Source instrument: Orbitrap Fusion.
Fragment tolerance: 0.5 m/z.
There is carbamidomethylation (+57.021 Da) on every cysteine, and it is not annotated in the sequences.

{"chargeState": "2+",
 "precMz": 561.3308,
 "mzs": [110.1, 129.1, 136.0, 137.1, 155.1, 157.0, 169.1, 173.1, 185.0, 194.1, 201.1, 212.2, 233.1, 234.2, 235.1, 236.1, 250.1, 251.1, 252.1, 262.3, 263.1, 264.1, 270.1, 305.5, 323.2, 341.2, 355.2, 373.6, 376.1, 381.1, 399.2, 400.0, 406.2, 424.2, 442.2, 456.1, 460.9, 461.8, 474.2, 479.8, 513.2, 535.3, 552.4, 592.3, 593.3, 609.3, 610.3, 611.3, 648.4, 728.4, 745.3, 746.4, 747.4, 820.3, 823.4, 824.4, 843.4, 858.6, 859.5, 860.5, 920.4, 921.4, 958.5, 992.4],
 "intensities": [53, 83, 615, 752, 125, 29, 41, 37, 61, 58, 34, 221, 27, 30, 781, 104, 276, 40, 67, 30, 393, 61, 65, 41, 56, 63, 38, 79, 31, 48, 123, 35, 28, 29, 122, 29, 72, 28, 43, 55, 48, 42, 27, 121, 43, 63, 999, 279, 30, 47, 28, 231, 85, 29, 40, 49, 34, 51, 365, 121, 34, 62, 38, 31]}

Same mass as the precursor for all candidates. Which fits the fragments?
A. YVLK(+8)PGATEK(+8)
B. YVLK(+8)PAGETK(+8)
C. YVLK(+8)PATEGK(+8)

C

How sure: secure, 99%
Labelled peaks:
- 155.1: y1 +K(+8)
- 212.2: y2 +G
- 341.2: y3 +E
- 442.2: y4 +T
- 513.2: y5 +A
- 610.3: y6 +P
- 746.4: y7 +K(+8)
- 859.5: y8 +L
- 958.5: y9 +V
- 479.8: y9 2+
- 263.1: b2 +YV
- 376.1: b3 +L
- 609.3: b5 +K(+8)P
- 137.1: y1-H2O
- 194.1: y2-H2O
- 323.2: y3-H2O
- 424.2: y4-H2O
- 728.4: y7-H2O
- 235.1: a2
- 592.3: b5-NH3 or y6-H2O
- 611.3: y6 M+1
- 747.4: y7 M+1
- 860.5: y8 M+1